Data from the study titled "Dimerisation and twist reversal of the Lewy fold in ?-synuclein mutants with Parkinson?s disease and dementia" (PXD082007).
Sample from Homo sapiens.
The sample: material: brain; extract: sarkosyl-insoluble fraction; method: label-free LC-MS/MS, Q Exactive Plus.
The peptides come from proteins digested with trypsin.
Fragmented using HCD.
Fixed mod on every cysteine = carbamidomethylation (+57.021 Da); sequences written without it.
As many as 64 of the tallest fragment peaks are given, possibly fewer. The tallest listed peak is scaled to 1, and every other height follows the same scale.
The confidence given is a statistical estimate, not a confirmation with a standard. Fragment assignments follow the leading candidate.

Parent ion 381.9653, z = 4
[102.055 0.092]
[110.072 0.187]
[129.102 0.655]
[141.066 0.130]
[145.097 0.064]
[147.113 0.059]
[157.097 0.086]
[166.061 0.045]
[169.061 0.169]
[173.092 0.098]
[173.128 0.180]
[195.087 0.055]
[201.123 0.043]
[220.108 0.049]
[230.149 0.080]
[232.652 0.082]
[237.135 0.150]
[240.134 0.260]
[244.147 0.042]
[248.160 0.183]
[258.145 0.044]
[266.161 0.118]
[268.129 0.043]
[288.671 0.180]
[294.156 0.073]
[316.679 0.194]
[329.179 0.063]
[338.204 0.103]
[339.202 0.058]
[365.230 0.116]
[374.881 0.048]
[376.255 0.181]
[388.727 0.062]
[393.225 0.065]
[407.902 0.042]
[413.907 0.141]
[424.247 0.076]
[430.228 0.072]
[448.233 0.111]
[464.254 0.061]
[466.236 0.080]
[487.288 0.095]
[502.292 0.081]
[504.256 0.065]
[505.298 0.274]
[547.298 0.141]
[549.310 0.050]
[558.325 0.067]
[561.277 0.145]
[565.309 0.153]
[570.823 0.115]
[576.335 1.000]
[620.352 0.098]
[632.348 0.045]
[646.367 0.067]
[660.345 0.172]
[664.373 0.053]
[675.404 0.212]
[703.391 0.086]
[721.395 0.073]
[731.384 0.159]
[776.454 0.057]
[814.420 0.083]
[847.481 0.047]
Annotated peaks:
  147.113 y1
  248.160 y2
  376.255 y3
  505.298 y4
  576.335 y5
  288.671 y5^2
  675.404 y6
  338.204 y6^2
  776.454 y7
  388.727 y7^2
  847.481 y8
  424.247 y8^2
  502.292 y10^2
  570.823 y11^2
  620.352 y12^2
  413.907 y12^3
  129.102 y1-H2O
  230.149 y2-H2O
  487.288 y4-H2O
  244.147 y4-H2O^2
  558.325 y5-H2O
  169.061 b2-H2O
  268.129 b3-H2O
  504.256 b5-H2O
  561.277 b6-H2O
  660.345 b7-H2O
  731.384 b8-H2O
  102.055 a1
  258.145 a3
  145.097 internal AT-CO
  157.097 internal GV
  173.092 internal AT
  173.128 internal TV-CO
  195.087 internal HG
  201.123 internal TV
  237.135 internal VH
  294.156 internal VHG
  329.179 internal AEK
  393.225 internal GVVH
  430.228 internal AEKT
  110.072 H immonium
Proposed sequence: EGVVHGVATVAEKTK
Confidence: 99%
Other candidates: n/a
Modifications: none
Chemical formula: C66H113N19O22
Theoretical neutral mass: 1523.8308 Da
Share of listed intensity explained: 73%
Source protein: Alpha-synuclein (SNCA, P37840)
Residues: 46-60
Neutral mass: 1523.832 Da
Order taken from the database: E1-V3, G6-V7